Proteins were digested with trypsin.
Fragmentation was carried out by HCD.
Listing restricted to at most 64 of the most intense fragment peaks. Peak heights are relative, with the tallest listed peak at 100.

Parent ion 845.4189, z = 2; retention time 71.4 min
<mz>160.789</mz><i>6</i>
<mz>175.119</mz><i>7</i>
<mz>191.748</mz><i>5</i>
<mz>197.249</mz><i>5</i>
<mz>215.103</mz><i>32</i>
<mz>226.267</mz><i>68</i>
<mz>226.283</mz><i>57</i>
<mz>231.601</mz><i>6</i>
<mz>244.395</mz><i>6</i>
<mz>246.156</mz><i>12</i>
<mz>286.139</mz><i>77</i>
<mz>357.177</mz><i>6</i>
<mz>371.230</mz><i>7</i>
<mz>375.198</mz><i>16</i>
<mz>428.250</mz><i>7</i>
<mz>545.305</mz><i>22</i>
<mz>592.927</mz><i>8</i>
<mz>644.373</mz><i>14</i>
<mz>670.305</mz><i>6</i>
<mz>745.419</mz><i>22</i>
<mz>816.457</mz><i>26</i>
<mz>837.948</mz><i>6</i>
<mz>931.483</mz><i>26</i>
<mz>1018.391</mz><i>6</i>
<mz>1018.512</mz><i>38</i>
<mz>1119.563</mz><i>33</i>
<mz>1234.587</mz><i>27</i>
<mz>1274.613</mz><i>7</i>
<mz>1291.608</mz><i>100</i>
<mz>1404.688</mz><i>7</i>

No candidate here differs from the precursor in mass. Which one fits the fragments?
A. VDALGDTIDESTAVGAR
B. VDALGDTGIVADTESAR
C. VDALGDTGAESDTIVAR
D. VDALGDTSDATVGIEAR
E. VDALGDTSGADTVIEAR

VDALGDTSDATVGIEAR, option D. The b and y ion matches total 9 for A, 9 for B, 9 for C, 15 for D and 11 for E.

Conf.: 99%
Labelled peaks: 175.119 is y1 | 215.103 is b2 | 246.156 is y2 | 286.139 is b3 | 357.177 is DALG internal | 371.230 is TVGI internal | 375.198 is y3 | 545.305 is y5 | 644.373 is y6 | 745.419 is y7 | 816.457 is y8 | 931.483 is y9 | 1018.512 is y10 | 1119.563 is y11 | 1234.587 is y12 | 1291.608 is y13 | 1404.688 is y14